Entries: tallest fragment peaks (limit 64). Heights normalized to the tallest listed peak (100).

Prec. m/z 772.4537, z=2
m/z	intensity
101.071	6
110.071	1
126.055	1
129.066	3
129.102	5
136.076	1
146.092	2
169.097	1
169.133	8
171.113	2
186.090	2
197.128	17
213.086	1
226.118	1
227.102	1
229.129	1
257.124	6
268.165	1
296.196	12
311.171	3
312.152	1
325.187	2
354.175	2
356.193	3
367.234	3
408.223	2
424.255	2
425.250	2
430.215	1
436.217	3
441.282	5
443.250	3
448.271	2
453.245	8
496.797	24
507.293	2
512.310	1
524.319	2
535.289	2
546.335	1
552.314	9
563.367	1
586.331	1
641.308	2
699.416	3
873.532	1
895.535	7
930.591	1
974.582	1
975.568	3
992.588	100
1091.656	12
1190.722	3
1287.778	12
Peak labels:
  586.331 y6
  699.416 y7 +I
  895.535 y9 +PV
  448.271 y9++
  992.588 y10 +P
  496.797 y10++
  1091.656 y11 +V
  546.335 y11++
  1190.722 y12 +V
  1287.778 y13 +P
  129.066 b2 +AG
  257.124 b3 +Q
  354.175 b4 +P
  453.245 b5 +V
  552.314 b6 +V
  974.582 y10-H2O
  975.568 y10-NH3
  436.217 b5-NH3
  535.289 b6-NH3
  101.071 a2
  229.129 a3
  425.250 a5
  524.319 a6
  169.133 internal-PV-CO
  197.128 internal-PV
  226.118 internal-QP
  296.196 internal-PVV
  311.171 internal-PGGV
  325.187 internal-QPV
  424.255 internal-QPVV
  563.367 internal-PPVIR
Peptide candidates:
- AGQPVVPPVIRPGGVT [confident, 99%]
Modified residues: none; Calculated mass: 1542.8882 Da; Mass error: +3.0 ppm; Share of listed intensity explained: 85%; Cleavages seen: 8 of 15; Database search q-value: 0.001; From protein: Kinesin heavy chain (LOC103508915, A0A3Q0IWX6); Organism: Diaphorina citri; Neutral mass: 1542.893 Da

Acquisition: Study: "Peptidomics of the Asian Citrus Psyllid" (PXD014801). Sample: Diaphorina citri. Peptides analyzed as is, no protease digest. Instrument for these spectra: Orbitrap Fusion Lumos.